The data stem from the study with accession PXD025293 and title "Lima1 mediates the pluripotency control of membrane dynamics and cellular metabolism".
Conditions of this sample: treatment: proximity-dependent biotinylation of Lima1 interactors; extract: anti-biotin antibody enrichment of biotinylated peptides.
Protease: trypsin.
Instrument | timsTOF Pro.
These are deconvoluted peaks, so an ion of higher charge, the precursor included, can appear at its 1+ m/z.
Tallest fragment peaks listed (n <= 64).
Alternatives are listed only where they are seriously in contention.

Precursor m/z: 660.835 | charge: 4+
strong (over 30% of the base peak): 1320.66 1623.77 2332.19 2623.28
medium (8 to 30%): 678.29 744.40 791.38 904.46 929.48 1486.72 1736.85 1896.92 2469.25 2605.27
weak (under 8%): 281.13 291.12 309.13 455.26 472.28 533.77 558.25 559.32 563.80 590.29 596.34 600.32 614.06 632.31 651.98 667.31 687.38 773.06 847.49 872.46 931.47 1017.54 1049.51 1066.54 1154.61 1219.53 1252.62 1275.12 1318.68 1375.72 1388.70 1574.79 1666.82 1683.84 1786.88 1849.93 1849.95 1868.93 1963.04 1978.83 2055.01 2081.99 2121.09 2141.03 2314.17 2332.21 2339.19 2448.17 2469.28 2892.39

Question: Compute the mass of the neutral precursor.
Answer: Neutral mass: 2639.311 Da; formula: (m/z − 1.00728) × 4.

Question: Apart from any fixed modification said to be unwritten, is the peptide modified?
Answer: None to report.

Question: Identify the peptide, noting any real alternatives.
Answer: GNHPNSAIILHYAWHGQGQSPSIR - 99%

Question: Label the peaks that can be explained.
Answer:
a3: 281.13
b3-H2O: 291.12
b3: 309.13
y4-NH3: 455.26
y4: 472.28
y10(2+): 533.77
internal HYAW: 558.25
y5: 559.32
b16(3+): 590.29
internal PNSAII: 596.34
b18(3+): 651.98
b7: 678.29
y6: 687.38
y7: 744.40
b8: 791.38
y8: 872.46
b9: 904.46
y9: 929.48
b10: 1017.54
y10-NH3: 1049.51
y10: 1066.54
b11: 1154.61
y11: 1252.62
prec(2+): 1320.66
b13: 1388.70
y13: 1486.72
b14: 1574.79
y14: 1623.77
y15: 1736.85
y16: 1849.95
a17: 1868.93
b17: 1896.92
y17: 1963.04
b19: 2081.99
y19: 2121.09
y21-H2O: 2314.17
y21: 2332.19
b23-H2O: 2448.17
y22: 2469.25

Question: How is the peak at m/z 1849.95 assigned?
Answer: The ion at m/z 1849.95 is y16, corresponding to the last 16 residues (ILHYAWHGQGQSPSIR), charge 1+.

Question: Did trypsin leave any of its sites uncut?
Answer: No missed sites.